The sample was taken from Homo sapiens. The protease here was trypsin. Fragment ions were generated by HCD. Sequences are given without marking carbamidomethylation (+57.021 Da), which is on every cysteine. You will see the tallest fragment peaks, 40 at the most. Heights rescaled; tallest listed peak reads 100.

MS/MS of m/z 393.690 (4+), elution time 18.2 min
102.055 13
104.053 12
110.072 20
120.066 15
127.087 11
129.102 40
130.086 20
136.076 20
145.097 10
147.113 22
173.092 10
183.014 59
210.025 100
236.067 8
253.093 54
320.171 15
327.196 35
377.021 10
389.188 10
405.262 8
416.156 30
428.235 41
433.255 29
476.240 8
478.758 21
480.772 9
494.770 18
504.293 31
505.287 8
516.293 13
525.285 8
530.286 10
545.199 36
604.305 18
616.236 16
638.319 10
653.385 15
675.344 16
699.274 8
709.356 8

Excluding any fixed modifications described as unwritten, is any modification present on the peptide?
No.

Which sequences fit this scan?
DHYEATAMHRAAAK [99%]

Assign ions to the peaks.
147.113 -> y(1) +K, 145.097 -> y(3) 2+ +AA, 653.385 -> y(6) +HRA, 327.196 -> y(6) 2+, 428.235 -> y(8) 2+ +AM, 478.758 -> y(9) 2+ +T, 253.093 -> b(2) +DH, 416.156 -> b(3) +Y, 545.199 -> b(4) +E, 616.236 -> b(5) +A, 129.102 -> y(1)-H2O, 130.086 -> y(1)-NH3, 699.274 -> b(6)-H2O, 389.188 -> precursor-H2O 4+, 173.092 -> int AT, 102.055 -> E immonium, 104.053 -> M immonium, 110.072 -> H immonium, 136.076 -> Y immonium

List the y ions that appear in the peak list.
y1, y3, y6, y8 and y9.

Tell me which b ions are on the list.
b2, b3, b4 and b5.

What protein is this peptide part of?
26S proteasome non-ATPase regulatory subunit 10 (PSMD10, O75832), residues 136 to 149.